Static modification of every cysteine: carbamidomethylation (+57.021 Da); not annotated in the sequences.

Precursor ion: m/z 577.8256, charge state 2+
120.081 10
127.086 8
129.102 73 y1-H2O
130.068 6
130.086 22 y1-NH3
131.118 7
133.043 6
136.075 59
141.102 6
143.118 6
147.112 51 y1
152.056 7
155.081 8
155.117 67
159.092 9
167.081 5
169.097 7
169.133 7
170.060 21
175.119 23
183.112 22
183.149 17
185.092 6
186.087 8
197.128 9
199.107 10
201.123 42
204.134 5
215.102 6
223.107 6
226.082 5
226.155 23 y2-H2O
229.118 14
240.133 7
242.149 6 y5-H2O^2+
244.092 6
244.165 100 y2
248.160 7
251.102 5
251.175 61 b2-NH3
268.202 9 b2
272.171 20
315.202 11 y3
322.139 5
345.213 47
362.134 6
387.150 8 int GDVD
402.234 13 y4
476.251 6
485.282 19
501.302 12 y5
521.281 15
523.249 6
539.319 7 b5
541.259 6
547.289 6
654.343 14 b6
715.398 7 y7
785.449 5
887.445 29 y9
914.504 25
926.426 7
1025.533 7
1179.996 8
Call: [+26.0157]-IKGDVDVSAPK (0.85) / something else (0.15)
Calculated monoisotopic mass: 1153.6343 Da; Mass error: +2.0 ppm; Bond coverage: 8 of 10; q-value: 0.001; Protein: Neuroblast differentiation-associated protein AHNAK (AHNAK, Q09666); Species: Homo sapiens; Neutral mass: 1153.637 Da; Order not fixed by the main ion series: I1-K2, G3-D4

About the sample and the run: The sample was prepared from Homo sapiens. Conditions of this sample: strain: OCI-AML5; material: cells. The peptides result from digestion with trypsin. Acquisition: HCD on Q Exactive HF.